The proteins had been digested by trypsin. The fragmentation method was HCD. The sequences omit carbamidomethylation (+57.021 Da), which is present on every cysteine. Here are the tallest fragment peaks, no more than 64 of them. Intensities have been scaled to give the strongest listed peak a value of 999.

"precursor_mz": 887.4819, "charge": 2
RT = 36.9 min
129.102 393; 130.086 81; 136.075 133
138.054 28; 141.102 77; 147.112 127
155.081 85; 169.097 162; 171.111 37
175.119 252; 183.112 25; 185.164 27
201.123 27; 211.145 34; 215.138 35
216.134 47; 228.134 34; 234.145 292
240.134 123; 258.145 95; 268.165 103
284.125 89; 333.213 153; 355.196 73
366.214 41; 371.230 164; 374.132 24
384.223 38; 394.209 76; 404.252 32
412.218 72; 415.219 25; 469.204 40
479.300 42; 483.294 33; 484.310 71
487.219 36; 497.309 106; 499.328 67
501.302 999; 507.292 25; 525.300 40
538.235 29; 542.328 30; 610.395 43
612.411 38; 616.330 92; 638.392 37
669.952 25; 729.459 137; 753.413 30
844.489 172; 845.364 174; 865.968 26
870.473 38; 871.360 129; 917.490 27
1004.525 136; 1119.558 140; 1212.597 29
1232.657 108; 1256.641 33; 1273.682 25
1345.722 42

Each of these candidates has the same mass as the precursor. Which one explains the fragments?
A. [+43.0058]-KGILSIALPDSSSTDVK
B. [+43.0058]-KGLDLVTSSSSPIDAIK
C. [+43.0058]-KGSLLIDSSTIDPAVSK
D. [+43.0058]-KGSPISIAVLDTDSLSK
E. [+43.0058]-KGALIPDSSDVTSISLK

The answer is C, [+43.0058]-KGSLLIDSSTIDPAVSK.

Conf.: confident, 99%
Matched peaks: y1-H2O 129.10, y1-NH3 130.09, internal PA-CO 141.10, y1 147.11, internal PA 169.10, internal AV 171.11, internal SL-H2O 183.11, internal SL 201.12, internal TI 215.14, y2-H2O 216.13, y2 234.15, internal GSL-H2O 240.13, internal GSL 258.15, internal PAV 268.17, internal DPA 284.13, y3 333.21, internal PAVS 355.20, internal GSLL 371.23, y4 404.25, b4-NH3 412.22, y5-H2O 483.29, y5 501.30, b5-NH3 525.30, b5 542.33, y6 616.33, b6-NH3 638.39, b7-NH3 753.41, y9 917.49, y10 1004.53, y11 1119.56, y12 1232.66, b12-NH3 1256.64, b12 1273.68, y13 1345.72